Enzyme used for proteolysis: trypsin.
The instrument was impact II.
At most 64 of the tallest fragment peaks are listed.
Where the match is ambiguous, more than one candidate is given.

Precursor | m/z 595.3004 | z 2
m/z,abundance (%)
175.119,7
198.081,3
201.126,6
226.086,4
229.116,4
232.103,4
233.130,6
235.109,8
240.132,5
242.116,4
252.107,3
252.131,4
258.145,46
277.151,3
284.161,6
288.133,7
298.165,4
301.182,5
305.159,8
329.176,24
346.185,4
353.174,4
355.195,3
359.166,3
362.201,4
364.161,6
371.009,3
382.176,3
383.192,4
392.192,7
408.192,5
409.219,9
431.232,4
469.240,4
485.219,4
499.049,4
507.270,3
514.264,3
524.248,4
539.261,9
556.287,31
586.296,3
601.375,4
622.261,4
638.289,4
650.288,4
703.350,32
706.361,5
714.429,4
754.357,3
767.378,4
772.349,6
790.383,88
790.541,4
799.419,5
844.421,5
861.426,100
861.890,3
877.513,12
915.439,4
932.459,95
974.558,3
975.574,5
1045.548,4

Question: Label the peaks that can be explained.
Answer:
y1 +R: 175.119
y3 +SF: 409.219
y4 +F: 556.287
y5 +F: 703.350
y6 +S: 790.383
y7 +A: 861.426
y8 +A: 932.459
y9 +L: 1045.548
b3 +SGL: 258.145
b4 +A: 329.176
y2-17: 305.159
y3-17: 392.192
y4-17: 539.261
y8-17: 915.439
y9-18^2+: 514.264
b3-18: 240.132
b6-18: 469.240
p-18^2+: 586.296
int SF: 235.109
int SFF: 382.176

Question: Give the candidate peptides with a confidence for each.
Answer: {"SGLAASFFSFR": "99%"}

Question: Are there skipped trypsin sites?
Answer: Missed cleavages: none.

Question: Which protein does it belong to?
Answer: Hydroxymethylglutaryl-CoA synthase, mitochondrial (Hmgcs2, P22791), residues 414 to 424.